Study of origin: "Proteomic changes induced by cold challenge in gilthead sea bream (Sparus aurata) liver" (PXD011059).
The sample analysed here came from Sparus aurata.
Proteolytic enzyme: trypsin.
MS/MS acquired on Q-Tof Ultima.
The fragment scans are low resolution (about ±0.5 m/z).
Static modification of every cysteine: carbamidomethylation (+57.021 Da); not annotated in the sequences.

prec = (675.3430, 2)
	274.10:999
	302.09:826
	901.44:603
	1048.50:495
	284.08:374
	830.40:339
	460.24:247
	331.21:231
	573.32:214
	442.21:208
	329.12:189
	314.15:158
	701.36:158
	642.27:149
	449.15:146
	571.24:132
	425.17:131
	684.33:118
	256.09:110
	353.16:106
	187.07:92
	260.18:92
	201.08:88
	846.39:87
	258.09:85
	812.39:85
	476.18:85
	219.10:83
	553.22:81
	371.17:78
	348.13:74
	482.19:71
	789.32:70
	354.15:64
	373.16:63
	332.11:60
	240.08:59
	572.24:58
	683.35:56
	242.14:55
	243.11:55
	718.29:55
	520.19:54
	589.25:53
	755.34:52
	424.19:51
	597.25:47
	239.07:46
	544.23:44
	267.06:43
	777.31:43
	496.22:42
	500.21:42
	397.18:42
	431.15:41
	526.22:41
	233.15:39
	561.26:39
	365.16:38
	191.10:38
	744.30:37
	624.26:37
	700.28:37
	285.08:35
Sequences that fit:
* DWFAEQLEALK: high, 99%
Matched intensity: 65%
Neutral mass: 1348.671 Da
Order not shown by the fragments: D1-W2, L10-K11
What each peak is: y2-H2O 242.14, y2 260.18, a2 274.10, b2-H2O 284.08, b2 302.09, y3-NH3 314.15, y3 331.21, b3-H2O 431.15, y4-H2O or y8-H2O++ 442.21, b3 449.15, y4 460.24, b4 520.19, y5 573.32, y6-H2O 683.35, y6-NH3 684.33, y6 701.36, b6 777.31, y7-H2O 812.39, y7 830.40, y8 901.44, y9 1048.50